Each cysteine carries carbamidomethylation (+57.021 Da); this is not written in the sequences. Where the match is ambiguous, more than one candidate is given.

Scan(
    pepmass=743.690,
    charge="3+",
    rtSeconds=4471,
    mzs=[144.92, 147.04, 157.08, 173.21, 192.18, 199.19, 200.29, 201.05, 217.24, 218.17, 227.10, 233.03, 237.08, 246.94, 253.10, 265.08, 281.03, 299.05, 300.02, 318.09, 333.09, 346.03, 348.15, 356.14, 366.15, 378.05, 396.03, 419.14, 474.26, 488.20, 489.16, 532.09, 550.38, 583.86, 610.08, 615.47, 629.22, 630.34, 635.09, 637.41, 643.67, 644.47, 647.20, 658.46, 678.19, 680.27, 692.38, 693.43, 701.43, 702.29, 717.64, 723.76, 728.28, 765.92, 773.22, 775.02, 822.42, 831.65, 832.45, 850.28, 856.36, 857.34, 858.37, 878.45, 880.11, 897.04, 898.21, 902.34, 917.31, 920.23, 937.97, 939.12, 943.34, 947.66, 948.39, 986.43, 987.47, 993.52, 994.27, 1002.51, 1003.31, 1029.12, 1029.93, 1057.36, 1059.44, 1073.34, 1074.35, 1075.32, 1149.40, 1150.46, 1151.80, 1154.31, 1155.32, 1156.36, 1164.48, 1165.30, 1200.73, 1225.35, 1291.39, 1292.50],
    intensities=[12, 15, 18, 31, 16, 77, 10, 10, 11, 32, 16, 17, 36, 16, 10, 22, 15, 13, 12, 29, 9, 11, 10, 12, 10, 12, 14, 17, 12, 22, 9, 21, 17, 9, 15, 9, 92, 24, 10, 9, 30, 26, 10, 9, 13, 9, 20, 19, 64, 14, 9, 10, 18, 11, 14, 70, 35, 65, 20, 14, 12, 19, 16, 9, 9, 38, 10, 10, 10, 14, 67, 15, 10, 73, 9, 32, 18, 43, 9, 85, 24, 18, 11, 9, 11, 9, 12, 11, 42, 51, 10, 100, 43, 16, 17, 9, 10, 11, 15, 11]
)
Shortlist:
1) ATYTMIFDHYEEVPNSIAK	almost certain
Formula: C101H149N23O32S
Intensity explained: 35%
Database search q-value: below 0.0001
Protein: Elongation factor G (fusA, D6GR12)
Precursor neutral mass: 2228.048 Da
Ion assignments: 147.04 -> y1 | 173.21 -> b2 | 218.17 -> y2 | 318.09 -> b3-H2O | 419.14 -> b4-H2O | 532.09 -> y5 | 629.22 -> y6 | 630.34 -> y6 M+1 | 643.67 -> y11++ | 701.43 -> y12++ | 728.28 -> y7 | 775.02 -> y13++ | 831.65 -> y14++ | 857.34 -> y8 | 897.04 -> y15++ | 943.34 -> b8 | 947.66 -> y16++ | 986.43 -> y9 | 987.47 -> y9 M+1 | 1029.12 -> y17++ | 1149.40 -> y10

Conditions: Sample origin: Filifactor alocis. Plate-grown cells (FAA, anaerobic, 3 days) suspended in PBS, digested with PreOmics iST kit; nano-LC C18 (EASY-Spray) 110 min gradient, Orbitrap Fusion DDA, HCD ion trap MS/MS; pooled reference sample for Progenesis label-free quantification. Conditions of this sample: material: cells; medium: fastidious anaerobe agar; time: 3 days; extract: tryptic digest (PreOmics iST). The proteins had been digested by trypsin. Note that the data were acquired on Orbitrap Fusion with HCD fragmentation. Fragments were measured at unit resolution, so match them within 0.5 m/z.